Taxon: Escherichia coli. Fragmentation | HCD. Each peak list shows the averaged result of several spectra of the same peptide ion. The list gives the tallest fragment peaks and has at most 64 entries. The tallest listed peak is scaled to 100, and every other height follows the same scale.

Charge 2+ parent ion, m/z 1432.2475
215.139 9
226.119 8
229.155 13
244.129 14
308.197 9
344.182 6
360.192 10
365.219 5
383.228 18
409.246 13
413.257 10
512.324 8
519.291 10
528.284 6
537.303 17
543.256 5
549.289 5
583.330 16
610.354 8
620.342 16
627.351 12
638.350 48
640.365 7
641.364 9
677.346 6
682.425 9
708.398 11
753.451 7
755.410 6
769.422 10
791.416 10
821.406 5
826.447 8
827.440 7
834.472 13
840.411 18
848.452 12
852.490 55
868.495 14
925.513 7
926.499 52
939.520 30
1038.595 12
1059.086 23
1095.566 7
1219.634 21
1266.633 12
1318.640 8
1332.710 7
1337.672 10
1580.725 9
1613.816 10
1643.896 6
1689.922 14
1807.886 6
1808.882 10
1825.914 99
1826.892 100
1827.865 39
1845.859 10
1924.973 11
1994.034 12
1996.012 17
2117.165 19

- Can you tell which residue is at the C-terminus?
  Lysine (K).

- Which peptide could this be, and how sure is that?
  LLWVEQVAVPDYLAGNGVVYQTSDVK, 99%

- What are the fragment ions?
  {"229.16": "y2-NH3", "344.18": "y3-NH3", "413.26": "b3", "512.32": "b4", "528.28": "int LWVE", "543.26": "int WVEQ", "549.29": "y5", "641.36": "b5", "677.35": "y6", "769.42": "b6", "840.41": "y7", "868.50": "b7", "939.52": "b8", "1038.60": "b9", "1095.57": "y10", "1266.63": "y12", "1337.67": "y13", "1613.82": "y15", "1996.01": "y19"}

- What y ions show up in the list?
  y5, y6, y7, y10, y12, y13, y15 and y19.

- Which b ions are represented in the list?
  b3, b4, b5, b6, b7, b8 and b9.